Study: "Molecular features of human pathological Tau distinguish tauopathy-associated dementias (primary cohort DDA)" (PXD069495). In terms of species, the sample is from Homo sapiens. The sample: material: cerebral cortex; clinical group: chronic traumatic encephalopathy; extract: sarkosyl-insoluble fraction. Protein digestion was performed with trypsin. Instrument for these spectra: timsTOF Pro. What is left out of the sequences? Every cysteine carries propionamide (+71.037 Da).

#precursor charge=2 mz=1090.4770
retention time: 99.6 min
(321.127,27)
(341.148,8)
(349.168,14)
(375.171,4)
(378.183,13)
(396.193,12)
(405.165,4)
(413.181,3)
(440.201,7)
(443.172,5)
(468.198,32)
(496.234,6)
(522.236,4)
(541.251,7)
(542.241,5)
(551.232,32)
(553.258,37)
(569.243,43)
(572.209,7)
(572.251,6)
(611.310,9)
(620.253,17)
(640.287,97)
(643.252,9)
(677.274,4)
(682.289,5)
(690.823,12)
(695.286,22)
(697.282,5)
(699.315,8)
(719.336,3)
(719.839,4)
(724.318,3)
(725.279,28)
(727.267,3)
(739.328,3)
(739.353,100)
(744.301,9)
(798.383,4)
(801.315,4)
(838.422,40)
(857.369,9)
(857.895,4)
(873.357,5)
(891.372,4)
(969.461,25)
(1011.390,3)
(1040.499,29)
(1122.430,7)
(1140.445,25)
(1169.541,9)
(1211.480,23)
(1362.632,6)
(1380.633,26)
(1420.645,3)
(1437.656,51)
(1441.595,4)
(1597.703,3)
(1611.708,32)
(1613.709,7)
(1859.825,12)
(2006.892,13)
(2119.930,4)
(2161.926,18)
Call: [Acetyl]-MFFTCGPNEAMVVSGFCR (confidence 99%)
Mods: acetylation on the N-terminus
Molecular formula: C95H142N24O27S4
Calculated monoisotopic mass: 2178.9359 Da
Explained intensity: 80%
Backbone bonds with an ion: 15 of 17
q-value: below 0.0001
Source protein: Flotillin-1 (FLOT1, O75955)
Protein's organism: Homo sapiens
Observed mass: 2178.939 Da
Fragment ions:
b2 321.127
PNE internal 341.148
y2 349.168
FFT-H2O internal 378.183
FFT internal 396.193
a3 440.201
CGPN internal 443.172
b3 468.198
y3 496.234
a4 541.251
b4-H2O 551.232
y4 553.258
b4 569.243
y5 640.287
y12++ 690.823
y13++ 719.336
y13++ iso1 719.839
b5-H2O 725.279
y6 739.353
y7 838.422
y8 969.461
b8 1011.390
y9 1040.499
b9-H2O 1122.430
b9 1140.445
y10 1169.541
b10 1211.480
y12-H2O 1362.632
y12 1380.633
y13-NH3 1420.645
y13 1437.656
b12 1441.595
y14 1611.708
y16 1859.825
y17 2006.892